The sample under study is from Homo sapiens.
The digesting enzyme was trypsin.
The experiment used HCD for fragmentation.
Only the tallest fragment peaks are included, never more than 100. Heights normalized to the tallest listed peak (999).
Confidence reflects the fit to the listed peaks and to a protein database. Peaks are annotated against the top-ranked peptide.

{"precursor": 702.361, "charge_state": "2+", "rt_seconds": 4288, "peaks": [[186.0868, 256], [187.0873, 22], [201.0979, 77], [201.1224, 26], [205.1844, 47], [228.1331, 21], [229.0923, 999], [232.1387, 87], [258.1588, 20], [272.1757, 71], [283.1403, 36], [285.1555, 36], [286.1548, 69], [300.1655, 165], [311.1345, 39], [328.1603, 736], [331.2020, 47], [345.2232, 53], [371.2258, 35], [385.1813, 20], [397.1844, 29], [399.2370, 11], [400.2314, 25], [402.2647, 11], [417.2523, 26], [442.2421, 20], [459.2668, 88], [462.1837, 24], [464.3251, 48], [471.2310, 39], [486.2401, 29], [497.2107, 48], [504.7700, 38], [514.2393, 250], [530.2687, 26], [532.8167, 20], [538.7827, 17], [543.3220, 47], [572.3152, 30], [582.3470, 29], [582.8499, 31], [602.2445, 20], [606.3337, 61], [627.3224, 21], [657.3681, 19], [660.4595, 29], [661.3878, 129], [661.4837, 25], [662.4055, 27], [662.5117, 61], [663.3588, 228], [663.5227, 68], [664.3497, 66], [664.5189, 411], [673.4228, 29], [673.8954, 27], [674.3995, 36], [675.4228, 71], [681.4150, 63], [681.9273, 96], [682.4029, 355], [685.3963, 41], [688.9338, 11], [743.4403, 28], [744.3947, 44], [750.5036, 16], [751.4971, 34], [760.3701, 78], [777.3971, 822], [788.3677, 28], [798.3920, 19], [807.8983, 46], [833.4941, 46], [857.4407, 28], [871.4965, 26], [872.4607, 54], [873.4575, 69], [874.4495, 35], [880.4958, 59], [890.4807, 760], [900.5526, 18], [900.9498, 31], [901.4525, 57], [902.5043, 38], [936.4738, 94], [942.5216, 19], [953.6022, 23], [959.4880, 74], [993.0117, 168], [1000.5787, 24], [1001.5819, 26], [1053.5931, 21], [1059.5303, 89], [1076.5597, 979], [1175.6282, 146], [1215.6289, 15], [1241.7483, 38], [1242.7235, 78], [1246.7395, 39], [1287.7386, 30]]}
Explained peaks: 232.1387: y2 +GR; 345.2232: y3 +L; 459.2668: y4 +N; 606.3337: y5 +F; 663.3588: y6 +G; 777.3971: y7 +N; 890.4807: y8 +I; 1076.5597: y9 +W; 538.7827: y9²⁺; 1175.6282: y10 +V; 229.0923: b2 +[Carbamyl]-GQ; 328.1603: b3 +V; 514.2393: b4 +W; 627.3224: b5 +I; 798.3920: b7 +NG; 442.2421: y4-NH3; 760.3701: y7-NH3; 873.4575: y8-NH3; 1059.5303: y9-NH3; 530.2687: y9-NH3²⁺; 311.1345: b3-NH3; 497.2107: b4-NH3; 201.0979: a2; 300.1655: a3; 228.1331: int QV; 258.1588: int VW-CO; 285.1555: int ING; 286.1548: int VW; 399.2370: int VWI; 471.2310: int WING
Leading candidate: [Carbamyl]-GQVWINGFNLGR
Match confidence: 99%
Modified residues: carbamylation on the N-terminus | Calculated monoisotopic mass: 1402.7106 Da | Share of listed intensity explained: 62% | Bond coverage: 9 of 11 | Observed mass: 1402.707 Da | Residues the ladder does not order: G1-Q2, G11-R12